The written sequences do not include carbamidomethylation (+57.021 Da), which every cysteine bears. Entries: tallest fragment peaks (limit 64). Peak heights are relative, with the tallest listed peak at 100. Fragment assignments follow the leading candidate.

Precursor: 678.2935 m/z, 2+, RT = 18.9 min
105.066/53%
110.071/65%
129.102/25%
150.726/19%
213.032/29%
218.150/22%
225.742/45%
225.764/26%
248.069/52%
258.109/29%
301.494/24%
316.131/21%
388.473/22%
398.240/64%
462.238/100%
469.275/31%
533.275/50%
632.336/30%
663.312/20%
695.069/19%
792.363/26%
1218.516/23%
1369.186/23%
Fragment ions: 462.238 y4 | 398.240 y4-CH4SO | 248.069 b2 | 533.275 y5 | 469.275 y5-CH4SO | 632.336 y6 | 792.363 y7 | 129.102 y1-H2O | 218.150 y2 | 316.131 internal APM(+15.99)
Candidate: SCTTNCVAPM(+15.99)AK
How sure: 0.99
Monoisotopic mass: 1354.5679 Da; Mass error: +3.3 ppm; Explained intensity: 51%; Bonds covered: 6 of 11; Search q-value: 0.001; From protein: Type I glyceraldehyde-3-phosphate dehydrogenase (gap, A0ABY6I3E6)

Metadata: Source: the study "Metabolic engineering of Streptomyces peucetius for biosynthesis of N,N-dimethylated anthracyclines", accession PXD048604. This sample is of Streptomyces peucetius subsp. caesius origin. Digestion enzyme: trypsin. The instrument was Q Exactive HF, and the fragmentation method was HCD.